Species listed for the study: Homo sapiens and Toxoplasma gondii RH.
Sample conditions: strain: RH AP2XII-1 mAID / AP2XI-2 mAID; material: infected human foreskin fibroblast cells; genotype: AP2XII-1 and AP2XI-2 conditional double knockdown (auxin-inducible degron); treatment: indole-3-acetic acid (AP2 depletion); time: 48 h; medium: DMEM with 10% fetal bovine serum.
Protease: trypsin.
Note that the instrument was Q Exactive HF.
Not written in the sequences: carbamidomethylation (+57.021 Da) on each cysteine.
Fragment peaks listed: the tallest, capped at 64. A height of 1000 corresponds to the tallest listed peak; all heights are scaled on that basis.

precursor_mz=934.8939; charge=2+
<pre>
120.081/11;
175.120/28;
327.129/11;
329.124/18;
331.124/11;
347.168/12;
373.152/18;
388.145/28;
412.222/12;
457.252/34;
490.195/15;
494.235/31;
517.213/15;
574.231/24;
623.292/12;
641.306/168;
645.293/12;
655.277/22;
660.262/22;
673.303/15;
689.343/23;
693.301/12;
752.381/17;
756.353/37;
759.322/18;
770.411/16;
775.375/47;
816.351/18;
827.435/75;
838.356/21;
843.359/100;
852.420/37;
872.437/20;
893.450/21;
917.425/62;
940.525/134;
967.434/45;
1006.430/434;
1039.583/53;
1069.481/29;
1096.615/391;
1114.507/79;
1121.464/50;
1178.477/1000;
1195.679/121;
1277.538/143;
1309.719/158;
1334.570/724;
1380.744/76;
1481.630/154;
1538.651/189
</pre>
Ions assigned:
* 175.120 = y1 +R
* 347.168 = y3 +GD
* 494.235 = y4 +F
* 641.306 = y5 +F
* 843.359 = y7 +SD
* 1006.430 = y8 +Y
* 1121.464 = y9 +D
* 1178.477 = y10 +G
* 1277.538 = y11 +V
* 1334.570 = y12 +G
* 1481.630 = y13 +F
* 1538.651 = y14 +G
* 331.124 = b3 +SDQ
* 388.145 = b4 +G
* 623.292 = y5-H2O
* 517.213 = b5-H2O
* 574.231 = b6-H2O
* 673.303 = b7-H2O
* 120.081 = Imm-F
Best candidate: SDQGFGVGDYSDFFGDR, probability 99%
Molecular formula: C82H109N21O30
Calculated monoisotopic mass: 1867.7649 Da
Precursor mass error: +4.5 ppm
Intensity explained: 65%
Backbone bonds with an ion: 12 of 16
Protein: Uncharacterized protein (BN1205_090790, A0A125YJX6)
Protein positions: 1098-1114